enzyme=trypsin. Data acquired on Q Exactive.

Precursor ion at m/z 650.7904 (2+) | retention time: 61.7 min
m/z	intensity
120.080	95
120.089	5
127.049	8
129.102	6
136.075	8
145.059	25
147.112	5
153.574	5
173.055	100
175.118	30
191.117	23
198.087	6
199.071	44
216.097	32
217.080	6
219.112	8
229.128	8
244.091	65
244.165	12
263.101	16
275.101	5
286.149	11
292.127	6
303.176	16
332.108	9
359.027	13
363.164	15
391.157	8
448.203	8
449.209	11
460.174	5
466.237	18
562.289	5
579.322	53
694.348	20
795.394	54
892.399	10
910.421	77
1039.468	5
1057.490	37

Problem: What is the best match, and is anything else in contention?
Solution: N(+0.98)GAFDTDLYQR, probability 98%

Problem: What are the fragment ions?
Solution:
120.080 → imm(F)
136.075 → imm(Y)
145.059 → a(2)
173.055 → b(2)
175.118 → y(1)
191.117 → internal-AF-CO
199.071 → internal-DT-H2O
216.097 → a(3)
217.080 → internal-DT
219.112 → internal-AF
244.091 → b(3)
263.101 → internal-FD
286.149 → y(2)-NH3
292.127 → internal-YQ
303.176 → y(2)
332.108 → internal-DTD
363.164 → a(4)
391.157 → b(4)
449.209 → y(3)-NH3
466.237 → y(3)
562.289 → y(4)-NH3
579.322 → y(4)
694.348 → y(5)
795.394 → y(6)
910.421 → y(7)
1057.490 → y(8)